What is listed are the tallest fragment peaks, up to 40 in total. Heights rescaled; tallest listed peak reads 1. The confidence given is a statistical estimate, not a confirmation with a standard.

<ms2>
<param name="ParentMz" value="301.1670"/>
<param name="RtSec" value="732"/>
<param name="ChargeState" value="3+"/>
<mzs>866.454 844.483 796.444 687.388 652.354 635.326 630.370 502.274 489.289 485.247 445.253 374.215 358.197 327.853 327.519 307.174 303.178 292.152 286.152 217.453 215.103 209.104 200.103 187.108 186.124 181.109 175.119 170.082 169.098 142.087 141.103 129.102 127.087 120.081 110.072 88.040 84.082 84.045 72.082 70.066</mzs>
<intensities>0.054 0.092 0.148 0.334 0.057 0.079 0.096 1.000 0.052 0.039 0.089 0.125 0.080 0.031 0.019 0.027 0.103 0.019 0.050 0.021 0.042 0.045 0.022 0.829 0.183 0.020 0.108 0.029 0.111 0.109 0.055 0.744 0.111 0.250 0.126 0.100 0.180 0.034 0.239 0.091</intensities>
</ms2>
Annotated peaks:
y1 +R: 175.119
y2 +Q: 303.178
y3 +A: 374.215
y4 +A: 445.253
y5 +G: 502.274
y6 +K: 630.370
y7 +G: 687.388
b2 +DV: 215.103
y2-17: 286.152
y5-17: 485.247
y6-17^2: 307.174
a1: 88.040
a2: 187.108
internal GK: 186.124
internal AQ: 200.103
imm. V: 72.082
imm. Q-17: 84.045
imm. K-17: 84.082
Ranking:
- DVGKGAAQR (prob. 0.99)
Modified residues: none
Monoisotopic mass: 900.4777 Da
Precursor error: +1.6 ppm
Intensity explained: 61%
Backbone bonds with an ion: 7 of 8
From protein: ADP/ATP translocase 1 (SLC25A4, P12235)
Protein positions: 144-152
Residues whose order the peaks leave open: D1-V2

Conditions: The biological material was derived from Homo sapiens. Keep in mind that nobody digested this sample with a protease before measuring it. The peptides were measured on orbitrap.